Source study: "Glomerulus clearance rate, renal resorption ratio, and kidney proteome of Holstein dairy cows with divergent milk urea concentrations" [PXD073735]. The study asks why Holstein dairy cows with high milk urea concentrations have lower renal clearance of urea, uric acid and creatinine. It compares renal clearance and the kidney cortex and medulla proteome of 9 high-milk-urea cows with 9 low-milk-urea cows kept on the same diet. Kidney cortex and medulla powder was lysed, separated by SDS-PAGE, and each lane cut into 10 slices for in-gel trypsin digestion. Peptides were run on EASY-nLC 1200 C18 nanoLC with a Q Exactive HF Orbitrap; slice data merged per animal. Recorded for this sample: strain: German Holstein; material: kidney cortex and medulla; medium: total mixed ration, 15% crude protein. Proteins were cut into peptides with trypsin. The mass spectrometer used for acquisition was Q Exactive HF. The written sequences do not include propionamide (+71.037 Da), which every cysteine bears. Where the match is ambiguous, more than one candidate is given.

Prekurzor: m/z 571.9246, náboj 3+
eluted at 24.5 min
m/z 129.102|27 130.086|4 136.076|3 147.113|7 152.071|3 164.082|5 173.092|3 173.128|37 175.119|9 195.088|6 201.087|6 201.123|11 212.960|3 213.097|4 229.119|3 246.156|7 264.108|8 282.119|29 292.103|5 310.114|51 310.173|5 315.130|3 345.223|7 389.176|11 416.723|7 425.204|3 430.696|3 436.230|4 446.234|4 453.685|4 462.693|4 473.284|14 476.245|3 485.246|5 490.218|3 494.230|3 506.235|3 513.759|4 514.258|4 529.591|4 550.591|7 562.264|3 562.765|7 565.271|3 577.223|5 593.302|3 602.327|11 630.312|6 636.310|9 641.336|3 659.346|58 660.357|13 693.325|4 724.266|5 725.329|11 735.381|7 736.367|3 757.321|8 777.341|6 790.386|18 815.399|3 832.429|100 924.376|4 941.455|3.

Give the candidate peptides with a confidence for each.
SLKEGDM(ox)M(ox)MGEQVAR (0.99)

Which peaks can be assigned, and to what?
173.128,a2
175.119,y1
201.123,b2
246.156,y2
315.130,internal GEQ
345.223,y3
389.176,b7++
453.685,b8-H2O++
462.693,b8++
473.284,y4
550.591,parent-CH4SO+++
602.327,y5
630.312,b6
641.336,y6-H2O
659.346,y6
725.329,y13-CH4SO++
757.321,y13++
777.341,b7
790.386,y7
924.376,b8